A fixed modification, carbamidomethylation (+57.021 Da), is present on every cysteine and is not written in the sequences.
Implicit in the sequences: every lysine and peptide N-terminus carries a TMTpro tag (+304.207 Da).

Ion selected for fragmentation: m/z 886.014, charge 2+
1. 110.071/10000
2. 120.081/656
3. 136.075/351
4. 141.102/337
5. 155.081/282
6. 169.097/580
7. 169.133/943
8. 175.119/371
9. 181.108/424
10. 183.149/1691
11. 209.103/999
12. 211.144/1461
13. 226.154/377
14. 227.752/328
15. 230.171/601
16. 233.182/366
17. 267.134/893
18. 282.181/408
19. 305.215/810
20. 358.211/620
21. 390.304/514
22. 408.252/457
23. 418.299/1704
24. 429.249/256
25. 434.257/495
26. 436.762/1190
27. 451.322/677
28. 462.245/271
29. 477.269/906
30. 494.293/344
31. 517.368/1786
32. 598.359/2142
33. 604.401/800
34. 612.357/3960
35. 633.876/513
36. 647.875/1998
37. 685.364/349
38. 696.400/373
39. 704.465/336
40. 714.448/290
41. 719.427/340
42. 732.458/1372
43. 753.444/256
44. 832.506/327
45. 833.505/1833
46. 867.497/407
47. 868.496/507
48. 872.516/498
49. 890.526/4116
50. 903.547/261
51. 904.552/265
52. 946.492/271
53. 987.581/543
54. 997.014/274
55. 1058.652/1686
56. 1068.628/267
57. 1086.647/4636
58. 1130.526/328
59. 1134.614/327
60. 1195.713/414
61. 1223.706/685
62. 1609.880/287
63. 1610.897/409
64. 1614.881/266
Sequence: LVSQTGPVHAPIFT (confidence 90%)
Mods: only the fixed ones; Formula: C76[13C]7H132N18[15N]2O22; Intensity explained: 78%; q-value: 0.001; Protein match: Interleukin enhancer-binding factor 3 (ILF3, Q12906); Cleavage: one end was not made by the enzyme; Order taken from the database: F13-T14
Fragment assignments:
ion	m/z
y2	267.134
y4	477.269
y6	685.364
b1	418.299
b2	517.368
b3	604.401
b4	732.458
b5	833.505
b6	890.526
b7	987.581
b8	1086.647
b9	1223.706
b9^2+	612.357
b10^2+	647.875
b11^2+	696.400
b4-H2O	714.448
b6-H2O	872.516
b8-H2O	1068.628
a1	390.304
a4	704.465
a8	1058.652
a9	1195.713
int. AP-CO	141.102
int. GP	155.081
int. AP	169.097
int. HA-CO	181.108
int. PI-CO	183.149
int. HA	209.103
int. PI	211.144
int. API	282.181
int. PIF	358.211
int. APIF	429.249
Imm-H	110.071
Imm-F	120.081
intact tag	305.215

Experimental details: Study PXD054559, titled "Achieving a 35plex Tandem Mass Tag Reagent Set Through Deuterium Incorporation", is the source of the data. The specimen is from Homo sapiens. The digestion used trypsin. The fragments were produced by HCD.